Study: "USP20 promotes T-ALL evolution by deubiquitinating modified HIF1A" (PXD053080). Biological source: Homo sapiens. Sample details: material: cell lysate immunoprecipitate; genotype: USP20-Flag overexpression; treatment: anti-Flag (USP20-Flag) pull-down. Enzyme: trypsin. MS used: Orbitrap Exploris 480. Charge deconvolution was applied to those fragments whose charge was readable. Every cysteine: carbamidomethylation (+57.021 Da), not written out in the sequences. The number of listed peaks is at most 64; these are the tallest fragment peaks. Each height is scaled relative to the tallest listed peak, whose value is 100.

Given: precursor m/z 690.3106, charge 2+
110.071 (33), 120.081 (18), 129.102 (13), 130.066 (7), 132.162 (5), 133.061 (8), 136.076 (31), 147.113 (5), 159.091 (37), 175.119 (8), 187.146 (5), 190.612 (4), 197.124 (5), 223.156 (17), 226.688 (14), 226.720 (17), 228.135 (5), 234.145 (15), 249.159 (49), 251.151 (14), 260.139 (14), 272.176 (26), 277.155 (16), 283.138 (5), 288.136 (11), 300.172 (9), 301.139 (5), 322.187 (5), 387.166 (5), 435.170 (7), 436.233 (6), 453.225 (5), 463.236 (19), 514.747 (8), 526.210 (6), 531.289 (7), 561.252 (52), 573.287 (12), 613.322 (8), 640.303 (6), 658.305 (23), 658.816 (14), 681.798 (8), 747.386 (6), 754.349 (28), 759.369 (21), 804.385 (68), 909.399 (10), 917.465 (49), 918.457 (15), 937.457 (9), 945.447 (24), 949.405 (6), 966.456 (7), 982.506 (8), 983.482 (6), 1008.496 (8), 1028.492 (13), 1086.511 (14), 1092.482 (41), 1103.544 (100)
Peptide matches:
- TWM(+15.99)WWHNFR [almost certain]
Elemental formula: C67H82N18O13S
Calculated monoisotopic mass: 1378.6029 Da
Intensity explained: 28%
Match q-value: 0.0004
Protein match: Protein arginine N-methyltransferase 5 (PRMT5, O14744)
Protein positions: 185-193
Taxon: Homo sapiens
Precursor neutral mass: 1378.607 Da
Residues the ladder does not order: T1-W2
Assignments:
110.071 33 Imm-H
120.081 18 Imm-F
129.102 13 unknown
130.066 7 unknown
132.162 5 unknown
133.061 8 unknown
136.076 31 unknown
147.113 5 unknown
159.091 37 Imm-W
175.119 8 y1
187.146 5 unknown
190.612 4 unknown
197.124 5 unknown
223.156 17 unknown
226.688 14 unknown
226.720 17 unknown
228.135 5 unknown
234.145 15 unknown
249.159 49 unknown
251.151 14 unknown
260.139 14 a2
272.176 26 unknown
277.155 16 unknown
283.138 5 unknown
288.136 11 b2
300.172 9 unknown
301.139 5 unknown
322.187 5 y2
387.166 5 unknown
435.170 7 b3
436.233 6 y3
453.225 5 unknown
463.236 19 unknown
514.747 8 unknown
526.210 6 unknown
531.289 7 unknown
561.252 52 unknown
573.287 12 y4
613.322 8 unknown
640.303 6 unknown
658.305 23 prec-CH4SO²⁺
658.816 14 unknown
681.798 8 prec-NH3²⁺
747.386 6 unknown
754.349 28 unknown
759.369 21 y5
804.385 68 unknown
909.399 10 unknown
917.465 49 unknown
918.457 15 unknown
937.457 9 unknown
945.447 24 y6
949.405 6 unknown
966.456 7 unknown
982.506 8 unknown
983.482 6 unknown
1008.496 8 unknown
1028.492 13 y7-CH4SO
1086.511 14 unknown
1092.482 41 y7
1103.544 100 unknown